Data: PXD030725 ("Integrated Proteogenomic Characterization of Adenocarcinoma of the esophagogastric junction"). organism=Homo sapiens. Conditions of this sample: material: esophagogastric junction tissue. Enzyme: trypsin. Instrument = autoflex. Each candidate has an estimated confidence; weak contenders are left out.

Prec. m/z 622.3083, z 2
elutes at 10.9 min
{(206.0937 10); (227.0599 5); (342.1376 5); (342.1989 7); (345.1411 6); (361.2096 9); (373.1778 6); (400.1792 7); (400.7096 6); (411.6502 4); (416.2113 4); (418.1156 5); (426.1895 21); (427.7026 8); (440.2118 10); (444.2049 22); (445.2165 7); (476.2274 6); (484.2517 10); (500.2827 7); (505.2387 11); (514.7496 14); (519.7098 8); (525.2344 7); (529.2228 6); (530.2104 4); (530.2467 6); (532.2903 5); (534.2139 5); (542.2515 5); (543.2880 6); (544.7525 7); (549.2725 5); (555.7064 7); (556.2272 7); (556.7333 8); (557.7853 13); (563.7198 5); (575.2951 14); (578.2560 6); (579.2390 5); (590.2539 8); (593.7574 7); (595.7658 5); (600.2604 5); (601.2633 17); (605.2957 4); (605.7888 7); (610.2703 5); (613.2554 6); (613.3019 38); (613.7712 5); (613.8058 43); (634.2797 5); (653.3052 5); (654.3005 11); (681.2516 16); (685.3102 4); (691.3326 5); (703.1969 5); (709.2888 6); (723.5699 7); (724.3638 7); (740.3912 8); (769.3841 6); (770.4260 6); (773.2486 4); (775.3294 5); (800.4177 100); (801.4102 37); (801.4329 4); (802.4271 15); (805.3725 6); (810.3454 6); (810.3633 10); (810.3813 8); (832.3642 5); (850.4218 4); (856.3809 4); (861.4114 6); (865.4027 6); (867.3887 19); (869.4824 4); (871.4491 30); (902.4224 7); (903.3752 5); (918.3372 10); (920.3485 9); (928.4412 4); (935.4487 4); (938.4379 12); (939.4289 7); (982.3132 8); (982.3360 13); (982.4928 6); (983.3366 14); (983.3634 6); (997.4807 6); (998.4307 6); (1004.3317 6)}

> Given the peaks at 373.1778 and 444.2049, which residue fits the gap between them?
Spacing 71.0271 -> alanine (A), residue mass 71.0371.

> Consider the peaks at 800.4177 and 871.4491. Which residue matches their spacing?
Taking the difference yields 71.0314, in agreement with alanine (A), residue mass 71.0371.

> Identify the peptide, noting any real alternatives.
EDKAPQVDVDK, 0.99

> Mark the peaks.
  361.2096 y3
  476.2274 y4
  575.2951 y5
  800.4177 y7
  400.7096 y7++
  871.4491 y8
  500.2827 y9++
  557.7853 y10++
  373.1778 b3
  444.2049 b4
  982.4928 b9
  549.2725 y10-NH3++
  865.4027 b8-H2O
  416.2113 a4
  613.3019 parent-H2O++
  613.8058 parent-NH3++
  440.2118 int PQVD

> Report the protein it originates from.
Glycine--tRNA ligase (GARS1, P41250), residues 83 to 93.

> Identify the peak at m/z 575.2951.
For m/z 575.2951, the assignment is y5: the last 5 residues (VDVDK), charge 1+.

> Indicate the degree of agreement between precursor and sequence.
theoretical_mz=622.3119; error=-5.7 ppm.

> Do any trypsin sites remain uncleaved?
The peptide has 1, after K3.